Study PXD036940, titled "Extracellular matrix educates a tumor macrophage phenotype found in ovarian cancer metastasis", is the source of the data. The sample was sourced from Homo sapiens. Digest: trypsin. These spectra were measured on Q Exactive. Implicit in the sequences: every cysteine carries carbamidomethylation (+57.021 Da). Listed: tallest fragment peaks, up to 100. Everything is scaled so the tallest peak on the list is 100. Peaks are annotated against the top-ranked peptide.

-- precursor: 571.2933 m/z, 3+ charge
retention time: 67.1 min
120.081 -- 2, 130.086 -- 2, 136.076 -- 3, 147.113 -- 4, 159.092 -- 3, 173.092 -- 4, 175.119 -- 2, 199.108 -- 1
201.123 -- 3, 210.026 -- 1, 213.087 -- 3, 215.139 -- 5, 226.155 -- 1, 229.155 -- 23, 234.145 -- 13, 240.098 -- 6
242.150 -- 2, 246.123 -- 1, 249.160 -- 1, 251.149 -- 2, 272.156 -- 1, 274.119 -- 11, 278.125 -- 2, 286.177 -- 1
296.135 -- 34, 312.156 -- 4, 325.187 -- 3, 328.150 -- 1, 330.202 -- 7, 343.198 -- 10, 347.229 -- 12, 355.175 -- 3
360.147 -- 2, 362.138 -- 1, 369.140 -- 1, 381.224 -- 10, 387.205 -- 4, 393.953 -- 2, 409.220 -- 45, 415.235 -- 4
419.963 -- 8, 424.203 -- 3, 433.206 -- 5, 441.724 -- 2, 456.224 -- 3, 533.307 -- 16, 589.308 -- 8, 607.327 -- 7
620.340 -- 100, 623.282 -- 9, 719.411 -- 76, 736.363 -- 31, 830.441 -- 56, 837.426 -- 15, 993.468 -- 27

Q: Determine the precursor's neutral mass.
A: Mass (neutral) 1710.858 Da, computed as (m/z − 1.00728) × 3.

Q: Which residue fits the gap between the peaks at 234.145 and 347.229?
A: The two peaks differ by 113.084; this matches leucine or isoleucine (L/I), residue mass 113.084.

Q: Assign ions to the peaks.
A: 130.086 (y1-NH3), 147.113 (y1), 159.092 (immonium W), 199.108 (int. PT), 201.123 (int. LS), 234.145 (y2), 246.123 (int. SW-CO), 251.149 (int. HI), 274.119 (int. SW), 278.125 (b3-H2O), 296.135 (b3), 328.150 (int. PTE), 330.202 (y3-NH3), 347.229 (y3), 381.224 (a4), 387.205 (int. SWL), 409.220 (b4), 415.235 (y7-H2O^2), 424.203 (b8-H2O^2), 433.206 (b8^2), 533.307 (y4), 589.308 (b6-H2O), 620.340 (y5), 719.411 (y6), 736.363 (b7), 830.441 (y7-NH3), 993.468 (b9)

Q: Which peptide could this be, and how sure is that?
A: TGHIPTEEQVSWLSK, firm

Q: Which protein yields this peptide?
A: Citrate synthase, mitochondrial (CS, O75390), residues 125 to 139.

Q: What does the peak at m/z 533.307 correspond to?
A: m/z 533.307, ion y4, the last 4 residues (WLSK), charge 1+.

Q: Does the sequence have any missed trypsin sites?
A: Missed cleavages: none.

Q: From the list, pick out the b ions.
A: b3, b4, b7, b8 and b9.